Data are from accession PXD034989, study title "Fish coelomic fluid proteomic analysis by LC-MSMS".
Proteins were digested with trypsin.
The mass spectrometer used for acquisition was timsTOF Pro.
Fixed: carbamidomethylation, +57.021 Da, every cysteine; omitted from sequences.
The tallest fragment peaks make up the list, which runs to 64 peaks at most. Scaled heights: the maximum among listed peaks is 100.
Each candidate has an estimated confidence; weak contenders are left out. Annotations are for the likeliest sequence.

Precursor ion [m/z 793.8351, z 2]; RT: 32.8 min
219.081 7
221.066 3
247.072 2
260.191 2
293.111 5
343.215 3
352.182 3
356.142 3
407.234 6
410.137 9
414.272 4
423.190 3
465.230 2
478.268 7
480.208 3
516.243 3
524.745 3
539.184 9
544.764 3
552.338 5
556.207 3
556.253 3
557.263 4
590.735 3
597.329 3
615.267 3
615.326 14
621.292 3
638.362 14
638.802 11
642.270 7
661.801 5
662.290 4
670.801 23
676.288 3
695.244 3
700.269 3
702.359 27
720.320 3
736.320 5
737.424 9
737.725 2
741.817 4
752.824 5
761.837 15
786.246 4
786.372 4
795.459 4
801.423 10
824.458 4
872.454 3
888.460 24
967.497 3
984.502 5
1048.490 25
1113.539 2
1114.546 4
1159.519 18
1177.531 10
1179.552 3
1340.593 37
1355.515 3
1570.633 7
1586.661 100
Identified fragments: 407.234 [y3 +M[Oxidation]LK] | 478.268 [y4 +A] | 615.326 [y5 +H] | 702.359 [y6 +S] | 801.423 [y7 +V] | 888.460 [y8 +S] | 1048.490 [y9 +C] | 524.745 [y9++] | 1177.531 [y10 +E] | 1340.593 [y11 +Y] | 670.801 [y11++] | 736.320 [y12++ +M] | 247.072 [b2 +DM] | 410.137 [b3 +Y] | 539.184 [b4 +E] | 786.246 [b6 +CS] | 414.272 [y4-CH4SO] | 638.362 [y6-CH4SO] | 737.424 [y7-CH4SO] | 824.458 [y8-CH4SO] | 1113.539 [y10-CH4SO] | 1159.519 [y10-H2O] | 638.802 [y11-CH4SO++] | 661.801 [y11-H2O++] | 662.290 [y11-NH3++] | 219.081 [a2] | 761.837 [precursor-CH4SO++] | 1586.661 [precursor] | 293.111 [int(YE)]
Candidates:
1) DMYECSVSHAM[Oxidation]LK | 99%
Modified residues: oxidation on M11 | Molecular formula: C65H103N17O23S3 | Calculated mass: 1585.6575 Da | Precursor error: -1.2 ppm | Explained intensity: 78% | Cleavages seen: 10 of 12 | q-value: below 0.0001